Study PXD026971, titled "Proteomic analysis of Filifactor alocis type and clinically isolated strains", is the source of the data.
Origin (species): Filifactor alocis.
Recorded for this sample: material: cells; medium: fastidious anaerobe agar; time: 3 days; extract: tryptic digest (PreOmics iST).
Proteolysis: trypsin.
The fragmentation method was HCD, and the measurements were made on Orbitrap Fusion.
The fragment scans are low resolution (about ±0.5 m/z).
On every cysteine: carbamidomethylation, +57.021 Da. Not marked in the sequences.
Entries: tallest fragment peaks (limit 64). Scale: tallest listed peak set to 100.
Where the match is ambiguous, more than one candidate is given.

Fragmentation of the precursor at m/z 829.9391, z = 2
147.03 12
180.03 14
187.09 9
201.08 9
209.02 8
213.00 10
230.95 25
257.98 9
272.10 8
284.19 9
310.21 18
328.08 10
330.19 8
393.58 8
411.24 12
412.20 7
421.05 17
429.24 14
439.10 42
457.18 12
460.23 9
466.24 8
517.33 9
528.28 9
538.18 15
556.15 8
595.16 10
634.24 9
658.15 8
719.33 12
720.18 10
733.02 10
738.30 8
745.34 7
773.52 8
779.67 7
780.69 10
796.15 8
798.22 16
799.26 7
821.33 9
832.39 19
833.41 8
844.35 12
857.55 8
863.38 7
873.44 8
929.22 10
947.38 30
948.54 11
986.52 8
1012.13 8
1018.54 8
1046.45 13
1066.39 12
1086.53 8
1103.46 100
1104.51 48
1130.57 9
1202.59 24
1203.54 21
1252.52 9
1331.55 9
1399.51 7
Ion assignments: 147.03 is y1, 460.23 is y4, 517.33 is y5, 719.33 is y7, 832.39 is y8, 947.38 is y9, 1046.45 is y10, 1103.46 is y11, 1202.59 is y12, 1331.55 is y13, 328.08 is b3, 457.18 is b4, 556.15 is b5, 1399.51 is b14, 1086.53 is y11-NH3, 209.02 is b2-H2O, 310.21 is b3-H2O, 439.10 is b4-H2O, 538.18 is b5-H2O, 595.16 is b6-H2O, 528.28 is a5, 833.41 is y8 M+1, 948.54 is y9 M+1, 1104.51 is y11 M+1, 1203.54 is y12 M+1
What it could be:
- EPTEVGVDIMAGSLIK (near certain, 99%)
Mods: none
Elemental formula: C72H123N17O25S
Theoretical neutral mass: 1657.8597 Da
Explained intensity: 55%
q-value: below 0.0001
Species: Filifactor alocis
Measured neutral mass: 1657.864 Da
Stretches of unproven order: E1-T3, M10-A11, S13-L14